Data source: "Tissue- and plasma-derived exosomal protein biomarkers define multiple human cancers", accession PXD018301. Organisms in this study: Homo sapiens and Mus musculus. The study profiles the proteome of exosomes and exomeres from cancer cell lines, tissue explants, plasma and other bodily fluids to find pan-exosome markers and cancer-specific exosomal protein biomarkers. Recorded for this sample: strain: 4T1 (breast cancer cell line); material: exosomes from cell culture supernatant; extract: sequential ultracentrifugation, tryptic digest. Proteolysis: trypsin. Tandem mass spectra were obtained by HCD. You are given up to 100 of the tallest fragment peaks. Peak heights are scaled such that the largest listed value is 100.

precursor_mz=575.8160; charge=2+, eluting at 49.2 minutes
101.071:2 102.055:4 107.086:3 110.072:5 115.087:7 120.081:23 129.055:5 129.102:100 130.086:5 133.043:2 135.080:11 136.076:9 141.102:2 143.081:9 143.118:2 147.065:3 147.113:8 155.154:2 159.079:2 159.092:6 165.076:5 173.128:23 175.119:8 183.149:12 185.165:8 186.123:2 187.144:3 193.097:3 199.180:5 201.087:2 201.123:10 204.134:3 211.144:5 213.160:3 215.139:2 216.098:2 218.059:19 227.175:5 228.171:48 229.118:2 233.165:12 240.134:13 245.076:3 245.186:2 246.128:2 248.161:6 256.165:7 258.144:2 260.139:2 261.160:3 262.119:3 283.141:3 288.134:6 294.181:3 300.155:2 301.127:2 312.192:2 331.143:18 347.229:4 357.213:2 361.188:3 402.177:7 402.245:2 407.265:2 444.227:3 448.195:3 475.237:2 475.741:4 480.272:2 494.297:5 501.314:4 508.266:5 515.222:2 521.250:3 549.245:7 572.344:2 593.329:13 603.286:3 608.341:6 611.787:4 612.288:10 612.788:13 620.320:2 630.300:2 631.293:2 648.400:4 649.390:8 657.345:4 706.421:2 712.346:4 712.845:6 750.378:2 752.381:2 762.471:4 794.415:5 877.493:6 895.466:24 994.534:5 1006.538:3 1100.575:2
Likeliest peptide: [Carbamidomethyl]-VVTWNFVTK (0.75)
Neutral mass: 1149.617 Da
Peak identities: 147.11 -> y1 | 248.16 -> y2 | 347.23 -> y3 | 494.30 -> y4 | 608.34 -> y5 | 794.42 -> y6 | 895.47 -> y7 | 994.53 -> y8 | 256.17 -> b2 | 357.21 -> b3 | 130.09 -> y1-NH3 | 129.10 -> a1 | 228.17 -> a2 | 361.19 -> int NFV | 402.18 -> int TWN | 448.20 -> int WNF | 549.25 -> int TWNF | 120.08 -> imm F | 159.09 -> imm W